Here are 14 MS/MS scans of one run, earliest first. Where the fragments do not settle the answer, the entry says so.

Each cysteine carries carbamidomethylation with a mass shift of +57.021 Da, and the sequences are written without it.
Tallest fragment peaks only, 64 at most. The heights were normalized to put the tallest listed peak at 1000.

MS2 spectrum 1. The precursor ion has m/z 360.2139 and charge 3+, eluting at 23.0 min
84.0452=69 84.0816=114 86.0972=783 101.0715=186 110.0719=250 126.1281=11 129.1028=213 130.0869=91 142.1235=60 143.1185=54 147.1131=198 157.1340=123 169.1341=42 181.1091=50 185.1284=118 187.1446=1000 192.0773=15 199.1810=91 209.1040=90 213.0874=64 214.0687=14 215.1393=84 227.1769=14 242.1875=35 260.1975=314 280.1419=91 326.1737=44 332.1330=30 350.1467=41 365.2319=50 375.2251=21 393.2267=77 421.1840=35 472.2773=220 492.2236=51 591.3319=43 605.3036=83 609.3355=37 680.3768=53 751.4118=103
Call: TLIAAHPDLK 0.99
Fragment annotation:
84.0452=69 [?] 84.0816=114 [immonium K-NH3] 86.0972=783 [immonium L/I] 101.0715=186 [?] 110.0719=250 [immonium H] 126.1281=11 [?] 129.1028=213 [y1-H2O] 130.0869=91 [y1-NH3] 142.1235=60 [?] 143.1185=54 [?] 147.1131=198 [y1] 157.1340=123 [internal IA-CO] 169.1341=42 [?] 181.1091=50 [internal AH-CO] 185.1284=118 [internal IA] 187.1446=1000 [a2] 192.0773=15 [?] 199.1810=91 [internal LI-CO] 209.1040=90 [internal AH] 213.0874=64 [internal PD] 214.0687=14 [?] 215.1393=84 [b2] 227.1769=14 [internal LI] 242.1875=35 [y2-H2O] 260.1975=314 [y2] 280.1419=91 [internal AAH] 326.1737=44 [internal PDL] 332.1330=30 [?] 350.1467=41 [internal HPD] 365.2319=50 [?] 375.2251=21 [y3] 393.2267=77 [internal IAAH] 421.1840=35 [internal AHPD] 472.2773=220 [y4] 492.2236=51 [?] 591.3319=43 [y5-H2O] 605.3036=83 [?] 609.3355=37 [y5] 680.3768=53 [y6] 751.4118=103 [y7]

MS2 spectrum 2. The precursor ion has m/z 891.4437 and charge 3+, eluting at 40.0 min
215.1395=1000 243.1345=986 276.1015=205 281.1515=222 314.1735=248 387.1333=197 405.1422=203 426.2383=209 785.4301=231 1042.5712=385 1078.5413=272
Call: LEAGM[+15.9949]PLYGHELSTDTRPSQAGLGR 0.60
Fragment annotation:
215.1395=1000 [a2] 243.1345=986 [b2] 276.1015=205 [internal AGM[+15.9949]] 281.1515=222 [?] 314.1735=248 [b3] 387.1333=197 [?] 405.1422=203 [internal EAGM[+15.9949]] 426.2383=209 [?] 785.4301=231 [y8] 1042.5712=385 [y10] 1078.5413=272 [?]

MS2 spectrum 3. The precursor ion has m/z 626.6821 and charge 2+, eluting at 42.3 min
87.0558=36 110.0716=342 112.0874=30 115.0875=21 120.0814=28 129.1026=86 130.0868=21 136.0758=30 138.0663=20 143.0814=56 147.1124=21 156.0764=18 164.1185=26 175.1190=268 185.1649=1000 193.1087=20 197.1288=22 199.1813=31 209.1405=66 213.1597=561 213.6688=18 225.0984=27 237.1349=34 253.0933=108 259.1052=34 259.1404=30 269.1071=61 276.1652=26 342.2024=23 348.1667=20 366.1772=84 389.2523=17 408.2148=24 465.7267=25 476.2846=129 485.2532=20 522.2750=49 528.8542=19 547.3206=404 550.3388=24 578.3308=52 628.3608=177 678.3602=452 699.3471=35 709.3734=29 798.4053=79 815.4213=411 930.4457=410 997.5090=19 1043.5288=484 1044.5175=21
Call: no confident match

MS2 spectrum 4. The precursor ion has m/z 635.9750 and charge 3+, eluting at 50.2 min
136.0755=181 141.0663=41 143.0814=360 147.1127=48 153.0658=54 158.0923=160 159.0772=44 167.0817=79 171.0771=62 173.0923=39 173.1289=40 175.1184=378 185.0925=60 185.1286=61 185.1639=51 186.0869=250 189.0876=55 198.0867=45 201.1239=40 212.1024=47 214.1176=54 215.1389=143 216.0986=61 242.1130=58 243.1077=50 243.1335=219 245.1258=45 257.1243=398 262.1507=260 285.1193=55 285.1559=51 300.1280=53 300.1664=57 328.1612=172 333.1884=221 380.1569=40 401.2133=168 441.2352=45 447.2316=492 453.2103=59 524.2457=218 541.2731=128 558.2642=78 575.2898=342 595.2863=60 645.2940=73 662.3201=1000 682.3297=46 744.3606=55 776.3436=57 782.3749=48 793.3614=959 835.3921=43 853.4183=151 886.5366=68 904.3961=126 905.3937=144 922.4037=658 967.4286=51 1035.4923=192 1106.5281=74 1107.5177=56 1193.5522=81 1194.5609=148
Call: AANAGGVATSALEMSQNASR 0.99
Fragment annotation:
136.0755=181 [?] 141.0663=41 [internal SA-H2O] 143.0814=360 [b2] 147.1127=48 [?] 153.0658=54 [?] 158.0923=160 [y1-NH3] 159.0772=44 [internal SA] 167.0817=79 [?] 171.0771=62 [internal TS-H2O] 173.0923=39 [internal AT] 173.1289=40 [?] 175.1184=378 [y1] 185.0925=60 [?] 185.1286=61 [internal AL] 185.1639=51 [?] 186.0869=250 [internal AN] 189.0876=55 [internal TS] 198.0867=45 [internal SQ-H2O] 201.1239=40 [?] 212.1024=47 [?] 214.1176=54 [internal GGV] 215.1389=143 [internal LE-CO] 216.0986=61 [internal SQ] 242.1130=58 [?] 243.1077=50 [internal QN] 243.1335=219 [internal LE] 245.1258=45 [y2-NH3] 257.1243=398 [b3] 262.1507=260 [y2] 285.1193=55 [?] 285.1559=51 [internal AGGV] 300.1280=53 [internal NAGG] 300.1664=57 [a4] 328.1612=172 [b4] 333.1884=221 [y3] 380.1569=40 [?] 401.2133=168 [?] 441.2352=45 [?] 447.2316=492 [y4] 453.2103=59 [?] 524.2457=218 [b7-NH3] 541.2731=128 [b7] 558.2642=78 [y5-NH3] 575.2898=342 [y5] 595.2863=60 [b8-NH3] 645.2940=73 [y6-NH3] 662.3201=1000 [y6] 682.3297=46 [?] 744.3606=55 [?] 776.3436=57 [?] 782.3749=48 [b10-H2O] 793.3614=959 [y7] 835.3921=43 [?] 853.4183=151 [b11-H2O] 886.5366=68 [?] 904.3961=126 [y8-H2O] 905.3937=144 [y8-H2O iso1] 922.4037=658 [y8] 967.4286=51 [?] 1035.4923=192 [y9] 1106.5281=74 [y10] 1107.5177=56 [?] 1193.5522=81 [y11] 1194.5609=148 [?]

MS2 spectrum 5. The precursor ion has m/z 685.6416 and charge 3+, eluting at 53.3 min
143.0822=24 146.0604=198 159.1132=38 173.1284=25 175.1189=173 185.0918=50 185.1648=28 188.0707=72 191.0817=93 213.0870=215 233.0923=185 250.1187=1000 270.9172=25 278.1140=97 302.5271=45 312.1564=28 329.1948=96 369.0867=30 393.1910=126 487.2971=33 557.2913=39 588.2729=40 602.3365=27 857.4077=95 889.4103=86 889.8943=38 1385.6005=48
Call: NYPDVSEVLDRDGSDAM[+15.9949]R 0.60
Fragment annotation:
143.0822=24 [?] 146.0604=198 [?] 159.1132=38 [?] 173.1284=25 [?] 175.1189=173 [y1] 185.0918=50 [internal PD-CO] 185.1648=28 [?] 188.0707=72 [?] 191.0817=93 [?] 213.0870=215 [internal PD] 233.0923=185 [?] 250.1187=1000 [a2] 270.9172=25 [?] 278.1140=97 [b2] 302.5271=45 [?] 312.1564=28 [internal PDV] 329.1948=96 [y3-CH4SO] 369.0867=30 [?] 393.1910=126 [y3] 487.2971=33 [?] 557.2913=39 [?] 588.2729=40 [y6-CH4SO] 602.3365=27 [?] 857.4077=95 [y16-CH4SO++] 889.4103=86 [y16++] 889.8943=38 [?] 1385.6005=48 [?]

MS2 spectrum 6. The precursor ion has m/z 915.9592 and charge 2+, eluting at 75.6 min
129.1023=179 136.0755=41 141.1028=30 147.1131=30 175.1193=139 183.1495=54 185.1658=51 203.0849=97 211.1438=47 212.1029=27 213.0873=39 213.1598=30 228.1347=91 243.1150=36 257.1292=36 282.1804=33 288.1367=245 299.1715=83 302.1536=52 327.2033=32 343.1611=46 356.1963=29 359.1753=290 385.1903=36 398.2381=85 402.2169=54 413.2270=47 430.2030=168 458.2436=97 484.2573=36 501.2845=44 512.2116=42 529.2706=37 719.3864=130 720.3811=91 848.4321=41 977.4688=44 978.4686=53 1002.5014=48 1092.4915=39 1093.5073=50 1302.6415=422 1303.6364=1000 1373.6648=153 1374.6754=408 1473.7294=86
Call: GVMAVAPLDEEPASAFAR 0.99
Fragment annotation:
129.1023=179 [a2] 136.0755=41 [?] 141.1028=30 [?] 147.1131=30 [?] 175.1193=139 [y1] 183.1495=54 [?] 185.1658=51 [?] 203.0849=97 [?] 211.1438=47 [?] 212.1029=27 [?] 213.0873=39 [?] 213.1598=30 [?] 228.1347=91 [?] 243.1150=36 [?] 257.1292=36 [?] 282.1804=33 [internal APL] 288.1367=245 [b3] 299.1715=83 [?] 302.1536=52 [internal VMA] 327.2033=32 [?] 343.1611=46 [?] 356.1963=29 [?] 359.1753=290 [b4] 385.1903=36 [?] 398.2381=85 [?] 402.2169=54 [?] 413.2270=47 [?] 430.2030=168 [?] 458.2436=97 [b5] 484.2573=36 [?] 501.2845=44 [a6] 512.2116=42 [?] 529.2706=37 [b6] 719.3864=130 [y7] 720.3811=91 [?] 848.4321=41 [y8] 977.4688=44 [y9] 978.4686=53 [y9 iso1] 1002.5014=48 [?] 1092.4915=39 [y10] 1093.5073=50 [?] 1302.6415=422 [y12] 1303.6364=1000 [?] 1373.6648=153 [y13] 1374.6754=408 [?] 1473.7294=86 [?]

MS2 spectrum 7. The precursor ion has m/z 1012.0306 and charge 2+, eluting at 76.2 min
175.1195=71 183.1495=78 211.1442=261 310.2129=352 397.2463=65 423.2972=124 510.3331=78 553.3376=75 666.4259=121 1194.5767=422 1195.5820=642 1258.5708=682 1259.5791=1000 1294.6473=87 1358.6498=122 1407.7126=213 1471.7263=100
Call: GVSPLVLVPTYTM[+15.9949]STSQAR 0.60
Fragment annotation:
175.1195=71 [y1] 183.1495=78 [?] 211.1442=261 [?] 310.2129=352 [internal PLV] 397.2463=65 [internal VSPL] 423.2972=124 [internal PLVL] 510.3331=78 [?] 553.3376=75 [b6] 666.4259=121 [b7] 1194.5767=422 [y11-CH4SO] 1195.5820=642 [?] 1258.5708=682 [y11] 1259.5791=1000 [y11 iso1] 1294.6473=87 [?] 1358.6498=122 [?] 1407.7126=213 [?] 1471.7263=100 [?]

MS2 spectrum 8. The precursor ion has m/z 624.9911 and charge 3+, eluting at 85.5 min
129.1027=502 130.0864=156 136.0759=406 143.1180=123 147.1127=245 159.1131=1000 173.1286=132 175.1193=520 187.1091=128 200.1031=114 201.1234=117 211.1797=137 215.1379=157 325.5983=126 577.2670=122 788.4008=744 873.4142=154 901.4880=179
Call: TGSPAYPGAAVLGVEAAWR 0.90
Fragment annotation:
129.1027=502 [?] 130.0864=156 [?] 136.0759=406 [immonium Y] 143.1180=123 [?] 147.1127=245 [?] 159.1131=1000 [?] 173.1286=132 [?] 175.1193=520 [y1] 187.1091=128 [?] 200.1031=114 [internal GAA] 201.1234=117 [?] 211.1797=137 [?] 215.1379=157 [?] 325.5983=126 [?] 577.2670=122 [b6] 788.4008=744 [y7] 873.4142=154 [b10] 901.4880=179 [y8]

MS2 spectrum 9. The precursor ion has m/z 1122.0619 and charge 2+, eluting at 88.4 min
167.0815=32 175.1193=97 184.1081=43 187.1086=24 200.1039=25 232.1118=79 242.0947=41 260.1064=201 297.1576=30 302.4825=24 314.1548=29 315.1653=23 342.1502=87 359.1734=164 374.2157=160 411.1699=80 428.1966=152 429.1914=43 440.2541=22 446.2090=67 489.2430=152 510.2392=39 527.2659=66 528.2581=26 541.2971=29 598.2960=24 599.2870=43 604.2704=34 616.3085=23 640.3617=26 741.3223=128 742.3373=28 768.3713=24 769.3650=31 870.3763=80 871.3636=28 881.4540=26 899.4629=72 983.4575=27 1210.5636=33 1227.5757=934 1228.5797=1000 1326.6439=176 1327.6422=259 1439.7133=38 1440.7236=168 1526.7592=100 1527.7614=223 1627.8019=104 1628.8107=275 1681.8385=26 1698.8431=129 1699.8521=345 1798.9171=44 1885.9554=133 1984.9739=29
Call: QMVSVATSLVPFLEHDDAQR 0.99
Fragment annotation:
167.0815=32 [?] 175.1193=97 [y1] 184.1081=43 [?] 187.1086=24 [internal VS] 200.1039=25 [internal AQ] 232.1118=79 [a2] 242.0947=41 [b2-H2O] 260.1064=201 [b2] 297.1576=30 [?] 302.4825=24 [?] 314.1548=29 [?] 315.1653=23 [?] 342.1502=87 [b3-NH3] 359.1734=164 [b3] 374.2157=160 [y3] 411.1699=80 [?] 428.1966=152 [b4-H2O] 429.1914=43 [?] 440.2541=22 [?] 446.2090=67 [b4] 489.2430=152 [y4] 510.2392=39 [?] 527.2659=66 [b5-H2O] 528.2581=26 [b5-NH3] 541.2971=29 [?] 598.2960=24 [b6-H2O] 599.2870=43 [b6-NH3] 604.2704=34 [y5] 616.3085=23 [b6] 640.3617=26 [?] 741.3223=128 [y6] 742.3373=28 [?] 768.3713=24 [?] 769.3650=31 [?] 870.3763=80 [y7] 871.3636=28 [?] 881.4540=26 [?] 899.4629=72 [y16++] 983.4575=27 [y8] 1210.5636=33 [y10-NH3] 1227.5757=934 [y10] 1228.5797=1000 [y10 iso1] 1326.6439=176 [y11] 1327.6422=259 [y11 iso1] 1439.7133=38 [y12] 1440.7236=168 [?] 1526.7592=100 [y13] 1527.7614=223 [?] 1627.8019=104 [y14] 1628.8107=275 [?] 1681.8385=26 [y15-NH3] 1698.8431=129 [y15] 1699.8521=345 [?] 1798.9171=44 [?] 1885.9554=133 [?] 1984.9739=29 [?]

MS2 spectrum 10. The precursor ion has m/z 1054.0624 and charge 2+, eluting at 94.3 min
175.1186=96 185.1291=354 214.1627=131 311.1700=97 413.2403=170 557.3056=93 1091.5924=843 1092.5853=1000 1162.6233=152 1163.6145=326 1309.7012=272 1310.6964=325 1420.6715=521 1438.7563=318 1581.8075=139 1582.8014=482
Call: AIIDLGSGAFAPGQTYVALSR 0.90
Fragment annotation:
175.1186=96 [y1] 185.1291=354 [b2] 214.1627=131 [?] 311.1700=97 [?] 413.2403=170 [b4] 557.3056=93 [?] 1091.5924=843 [y10] 1092.5853=1000 [?] 1162.6233=152 [y11] 1163.6145=326 [?] 1309.7012=272 [y12] 1310.6964=325 [y12 iso1] 1420.6715=521 [?] 1438.7563=318 [?] 1581.8075=139 [y16] 1582.8014=482 [?]

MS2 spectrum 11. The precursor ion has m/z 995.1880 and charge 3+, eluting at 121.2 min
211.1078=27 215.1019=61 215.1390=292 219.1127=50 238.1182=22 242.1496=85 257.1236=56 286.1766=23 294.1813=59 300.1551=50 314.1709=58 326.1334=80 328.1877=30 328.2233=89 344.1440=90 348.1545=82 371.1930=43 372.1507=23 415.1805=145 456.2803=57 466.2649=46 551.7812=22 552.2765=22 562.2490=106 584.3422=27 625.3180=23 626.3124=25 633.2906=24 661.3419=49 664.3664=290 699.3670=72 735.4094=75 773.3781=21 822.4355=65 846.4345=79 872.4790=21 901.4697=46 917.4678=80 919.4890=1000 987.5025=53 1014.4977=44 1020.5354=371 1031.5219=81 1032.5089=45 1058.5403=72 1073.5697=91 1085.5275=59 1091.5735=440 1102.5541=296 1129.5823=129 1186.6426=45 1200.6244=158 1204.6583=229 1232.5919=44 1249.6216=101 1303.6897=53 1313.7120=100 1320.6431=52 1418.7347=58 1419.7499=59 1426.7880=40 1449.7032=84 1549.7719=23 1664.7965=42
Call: unknown

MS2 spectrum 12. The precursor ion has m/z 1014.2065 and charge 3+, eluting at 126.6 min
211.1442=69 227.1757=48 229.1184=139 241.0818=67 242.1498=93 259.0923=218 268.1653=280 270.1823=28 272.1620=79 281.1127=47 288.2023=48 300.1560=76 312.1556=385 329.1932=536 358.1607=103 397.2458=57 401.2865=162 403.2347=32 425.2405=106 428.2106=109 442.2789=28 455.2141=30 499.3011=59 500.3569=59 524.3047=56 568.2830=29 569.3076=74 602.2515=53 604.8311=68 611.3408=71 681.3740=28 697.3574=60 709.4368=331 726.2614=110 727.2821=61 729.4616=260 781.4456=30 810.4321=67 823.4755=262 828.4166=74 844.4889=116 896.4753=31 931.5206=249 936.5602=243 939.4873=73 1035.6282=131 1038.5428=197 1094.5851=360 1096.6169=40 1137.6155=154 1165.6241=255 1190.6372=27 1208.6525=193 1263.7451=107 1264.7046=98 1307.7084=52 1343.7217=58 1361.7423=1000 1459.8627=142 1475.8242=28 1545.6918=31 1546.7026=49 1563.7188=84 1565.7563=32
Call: no peptide assigned

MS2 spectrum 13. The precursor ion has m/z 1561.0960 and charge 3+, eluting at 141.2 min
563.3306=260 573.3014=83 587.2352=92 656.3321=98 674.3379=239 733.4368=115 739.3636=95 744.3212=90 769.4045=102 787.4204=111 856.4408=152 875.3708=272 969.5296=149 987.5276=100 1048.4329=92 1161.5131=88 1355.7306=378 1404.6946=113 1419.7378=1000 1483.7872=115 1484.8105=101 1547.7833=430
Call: unidentified

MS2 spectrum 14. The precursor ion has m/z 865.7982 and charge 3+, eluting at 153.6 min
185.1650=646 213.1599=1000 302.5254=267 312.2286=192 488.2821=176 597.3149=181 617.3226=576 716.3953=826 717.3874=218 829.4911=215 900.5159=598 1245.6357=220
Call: VLVLDDPLSALDVDTEALVEEALR 0.90
Fragment annotation:
185.1650=646 [a2] 213.1599=1000 [b2] 302.5254=267 [?] 312.2286=192 [b3] 488.2821=176 [y4] 597.3149=181 [?] 617.3226=576 [y5] 716.3953=826 [y6] 717.3874=218 [?] 829.4911=215 [?] 900.5159=598 [y8] 1245.6357=220 [y11]

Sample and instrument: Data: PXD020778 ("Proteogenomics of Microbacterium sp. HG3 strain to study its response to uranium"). organism=Microbacterium sp. Experimental condition: strain: HG3. Digestion of the proteins employed trypsin. Analysis was carried out on Q Exactive HF.